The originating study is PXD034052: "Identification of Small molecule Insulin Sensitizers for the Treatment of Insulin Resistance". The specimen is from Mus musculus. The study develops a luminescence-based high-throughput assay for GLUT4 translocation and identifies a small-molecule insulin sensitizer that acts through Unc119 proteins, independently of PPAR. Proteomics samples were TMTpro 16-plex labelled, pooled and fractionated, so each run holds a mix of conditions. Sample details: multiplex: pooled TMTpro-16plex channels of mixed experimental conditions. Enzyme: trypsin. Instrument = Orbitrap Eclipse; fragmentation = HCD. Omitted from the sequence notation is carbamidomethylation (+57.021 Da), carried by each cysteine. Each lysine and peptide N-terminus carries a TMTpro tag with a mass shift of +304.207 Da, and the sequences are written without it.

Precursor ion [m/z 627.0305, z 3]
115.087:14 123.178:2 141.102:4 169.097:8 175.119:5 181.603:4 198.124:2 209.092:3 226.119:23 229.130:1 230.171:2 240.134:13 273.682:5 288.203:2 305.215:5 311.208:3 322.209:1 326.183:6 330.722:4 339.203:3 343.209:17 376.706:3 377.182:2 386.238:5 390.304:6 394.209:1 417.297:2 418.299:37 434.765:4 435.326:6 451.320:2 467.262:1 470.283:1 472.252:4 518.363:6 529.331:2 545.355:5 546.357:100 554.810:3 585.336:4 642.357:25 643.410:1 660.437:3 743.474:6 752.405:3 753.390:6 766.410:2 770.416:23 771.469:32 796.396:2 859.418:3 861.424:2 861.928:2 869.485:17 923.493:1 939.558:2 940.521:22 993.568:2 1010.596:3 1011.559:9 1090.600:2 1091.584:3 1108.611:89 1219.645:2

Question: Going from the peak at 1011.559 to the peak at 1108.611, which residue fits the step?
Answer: The peaks are 97.052 apart, matching proline (P) with residue mass 97.053.

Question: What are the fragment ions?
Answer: 175.119 = y1; 343.209 = y3; 472.252 = y4; 585.336 = y5; 642.357 = y6; 770.416 = y7; 869.485 = y8; 940.521 = y9; 1011.559 = y10; 1108.611 = y11; 554.810 = y11^2; 418.299 = b1; 546.357 = b2; 643.410 = b3; 771.469 = b4; 939.558 = b6; 1010.596 = b7; 229.130 = y2-NH3; 326.183 = y3-NH3; 752.405 = y7-H2O; 753.390 = y7-NH3; 376.706 = y7-H2O^2; 923.493 = y9-NH3; 1090.600 = y11-H2O; 1091.584 = y11-NH3; 1219.645 = y12-NH3; 529.331 = b2-NH3; 993.568 = b7-NH3; 390.304 = a1; 518.363 = a2; 743.474 = a4; 141.102 = int. PA-CO; 169.097 = int. PA; 198.124 = int. QP-CO; 226.119 = int. QP; 240.134 = int. PAA; 339.203 = int. PAAV; 394.209 = int. PQPA; 467.262 = int. PAAVQ; 305.215 = cleaved tag

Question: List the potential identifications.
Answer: {"LQPQPAAVQGLEPAR": "99%"}

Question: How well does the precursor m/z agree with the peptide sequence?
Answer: The error is +2.6 ppm, given a calculated m/z of 627.0289.

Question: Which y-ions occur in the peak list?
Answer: y1, y3, y4, y5, y6, y7, y8, y9, y10 and y11.